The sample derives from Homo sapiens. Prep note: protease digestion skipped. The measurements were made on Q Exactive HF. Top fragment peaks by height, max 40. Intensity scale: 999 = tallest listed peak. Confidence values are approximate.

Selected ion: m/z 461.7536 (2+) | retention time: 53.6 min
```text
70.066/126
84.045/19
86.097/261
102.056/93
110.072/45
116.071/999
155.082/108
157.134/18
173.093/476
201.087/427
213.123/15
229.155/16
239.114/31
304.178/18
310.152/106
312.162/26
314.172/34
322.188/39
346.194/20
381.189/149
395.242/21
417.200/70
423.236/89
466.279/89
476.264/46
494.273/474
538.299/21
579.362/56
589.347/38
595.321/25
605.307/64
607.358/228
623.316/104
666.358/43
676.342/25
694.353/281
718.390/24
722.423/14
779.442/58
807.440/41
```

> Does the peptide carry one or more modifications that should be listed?
No modification to report.

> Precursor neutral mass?
Neutral mass = 2 × (m/z − 1.00728) = 921.493 Da.

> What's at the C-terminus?
The residue is proline (P).

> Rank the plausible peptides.
TALHIAEAP, 0.95

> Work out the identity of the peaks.
- imm P, 70.066
- imm E-H2O, 84.045
- imm L/I, 86.097
- imm E, 102.056
- imm H, 110.072
- y_1, 116.071
- b_2-H2O, 155.082
- b_2, 173.093
- int AE, 201.087
- b_6²⁺, 304.178
- int IAE, 314.172
- int ALH, 322.188
- a_4, 395.242
- b_4, 423.236
- a_6, 579.362
- b_6-H2O, 589.347
- b_6, 607.358
- b_7-H2O, 718.390
- a_8, 779.442
- b_8, 807.440

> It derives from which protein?
Putative methyltransferase NSUN5C (NSUN5P2, Q63ZY6), residues 278 to 286.

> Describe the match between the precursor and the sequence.
The error is +0.7 ppm, given a calculated m/z of 461.7533.

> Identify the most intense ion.
What appears at m/z 116.071 is y_1, namely the last residue (P), charge 1+.